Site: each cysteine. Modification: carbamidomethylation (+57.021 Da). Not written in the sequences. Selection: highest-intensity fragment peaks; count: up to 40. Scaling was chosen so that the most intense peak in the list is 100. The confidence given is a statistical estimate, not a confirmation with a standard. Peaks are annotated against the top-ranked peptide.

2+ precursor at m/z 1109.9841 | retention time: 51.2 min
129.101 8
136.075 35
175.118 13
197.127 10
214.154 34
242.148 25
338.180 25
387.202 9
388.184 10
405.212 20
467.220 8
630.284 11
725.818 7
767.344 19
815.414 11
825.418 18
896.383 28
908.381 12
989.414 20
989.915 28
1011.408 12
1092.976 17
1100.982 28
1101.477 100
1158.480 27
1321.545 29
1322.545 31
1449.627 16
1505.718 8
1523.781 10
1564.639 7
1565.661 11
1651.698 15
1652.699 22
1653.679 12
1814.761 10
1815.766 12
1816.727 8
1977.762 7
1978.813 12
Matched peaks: 136.075 Imm-Y; 175.118 y1; 214.154 a2; 242.148 b2; 338.180 y2; 387.202 b3-H2O; 388.184 b3-NH3; 405.212 b3; 467.220 y3; 630.284 y4; 767.344 y5; 896.383 y6; 989.414 y14++; 989.915 y14++ iso1; 1011.408 y7; 1100.982 p-H2O++; 1101.477 p-NH3++; 1158.480 y8; 1321.545 y9; 1322.545 y9 iso1; 1449.627 y10; 1564.639 y11; 1651.698 y12; 1652.699 y12 iso1; 1814.761 y13; 1815.766 y13 iso1
Match: QIYYSDKYFDEHYEYR (99%)
PTMs: none
Precursor mass error: -4.8 ppm
Matched intensity: 80%
Protein: Cyclin-dependent kinases regulatory subunit 2 (CKS2, P33552)
Location: 5-20
Neutral mass: 2217.954 Da
Order taken from the database: Q1-I2

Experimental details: Sample species: Homo sapiens. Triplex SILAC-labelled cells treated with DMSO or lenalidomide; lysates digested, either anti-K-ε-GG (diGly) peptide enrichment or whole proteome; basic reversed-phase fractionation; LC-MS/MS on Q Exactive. Protease for the digest: trypsin. Ion dissociation was performed by HCD.